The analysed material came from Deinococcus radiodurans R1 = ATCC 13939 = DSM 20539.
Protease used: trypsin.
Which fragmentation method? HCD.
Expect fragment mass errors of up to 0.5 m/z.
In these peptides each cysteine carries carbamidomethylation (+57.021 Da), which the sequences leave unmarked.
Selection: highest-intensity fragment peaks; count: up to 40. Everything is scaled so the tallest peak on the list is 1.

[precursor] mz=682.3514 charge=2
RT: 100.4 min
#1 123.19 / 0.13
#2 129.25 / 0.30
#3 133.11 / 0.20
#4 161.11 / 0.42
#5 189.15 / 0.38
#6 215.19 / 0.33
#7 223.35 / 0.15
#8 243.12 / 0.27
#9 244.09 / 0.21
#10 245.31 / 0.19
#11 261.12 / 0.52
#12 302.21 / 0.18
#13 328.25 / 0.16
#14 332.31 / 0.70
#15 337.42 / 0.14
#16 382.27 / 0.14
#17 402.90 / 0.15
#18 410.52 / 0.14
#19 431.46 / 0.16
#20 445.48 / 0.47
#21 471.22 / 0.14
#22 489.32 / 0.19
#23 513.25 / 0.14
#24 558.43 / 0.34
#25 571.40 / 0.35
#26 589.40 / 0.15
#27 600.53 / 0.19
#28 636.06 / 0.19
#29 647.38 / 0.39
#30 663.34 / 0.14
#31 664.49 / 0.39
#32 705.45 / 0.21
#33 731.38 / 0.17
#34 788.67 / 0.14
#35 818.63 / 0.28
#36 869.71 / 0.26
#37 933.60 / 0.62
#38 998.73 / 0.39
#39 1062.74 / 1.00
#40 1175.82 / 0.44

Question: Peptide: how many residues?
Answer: Peptide length = 12 residues.

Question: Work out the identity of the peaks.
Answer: 1062.74 [y9+], 332.31 [y3+], 933.60 [y8+], 261.12 [y2+], 445.48 [y4+], 1175.82 [y10+], 161.11 [a2+], 189.15 [b2+], 558.43 [y5+], 129.25 [y1-H2O+], 818.63 [y7+], 705.45 [y6+], 302.21 [b3+], 431.46 [b4+]

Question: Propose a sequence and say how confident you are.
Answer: GMIEDLM(ox)LLANK
Posterior probability: 0.99

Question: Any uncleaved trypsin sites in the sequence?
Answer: No site was missed.

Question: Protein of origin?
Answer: Ribonuclease R (rnr, Q9RXG0), residues 451 to 462.